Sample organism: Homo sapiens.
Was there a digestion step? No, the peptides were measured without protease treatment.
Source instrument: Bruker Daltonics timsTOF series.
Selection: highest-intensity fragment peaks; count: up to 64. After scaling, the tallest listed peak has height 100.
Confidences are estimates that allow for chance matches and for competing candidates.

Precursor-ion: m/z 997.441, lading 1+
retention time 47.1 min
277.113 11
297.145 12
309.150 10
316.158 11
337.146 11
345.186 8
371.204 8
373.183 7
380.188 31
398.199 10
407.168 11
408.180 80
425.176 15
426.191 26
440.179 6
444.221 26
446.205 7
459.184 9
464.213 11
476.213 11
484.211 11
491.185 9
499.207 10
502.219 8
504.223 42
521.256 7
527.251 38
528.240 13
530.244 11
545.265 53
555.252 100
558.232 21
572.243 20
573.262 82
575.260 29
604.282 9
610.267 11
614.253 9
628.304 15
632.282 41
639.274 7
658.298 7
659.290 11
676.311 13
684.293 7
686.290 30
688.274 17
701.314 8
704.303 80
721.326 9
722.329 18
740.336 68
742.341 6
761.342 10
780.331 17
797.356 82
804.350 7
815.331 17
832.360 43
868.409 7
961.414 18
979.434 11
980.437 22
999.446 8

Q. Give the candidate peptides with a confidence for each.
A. EAGPAFMQF
Reliability: very high, 99%
Not ruled out: -

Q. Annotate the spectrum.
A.
- y3, 425.176
- y4, 572.243
- y6, 740.336
- y7, 797.356
- y8, 868.409
- b5, 426.191
- b6, 573.262
- b7, 704.303
- b8, 832.360
- y3-H2O, 407.168
- y7-NH3, 780.331
- b4-H2O, 337.146
- b5-H2O, 408.180
- b6-H2O, 555.252
- b7-H2O, 686.290
- b8-NH3, 815.331
- a5, 398.199
- a6, 545.265
- a7, 676.311
- p-H2O, 979.434
- int PAF, 316.158
- int GPAF, 373.183
- int PAFMQ, 575.260

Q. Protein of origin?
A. Signal-induced proliferation-associated protein 1 (SIPA1, Q96FS4), residues 355 to 363.

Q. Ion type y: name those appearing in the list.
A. y3, y4, y6, y7 and y8.

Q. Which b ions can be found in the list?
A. b5, b6, b7 and b8.

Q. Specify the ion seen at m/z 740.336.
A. m/z 740.336 = y6; the last 6 residues (PAFMQF), charge 1+.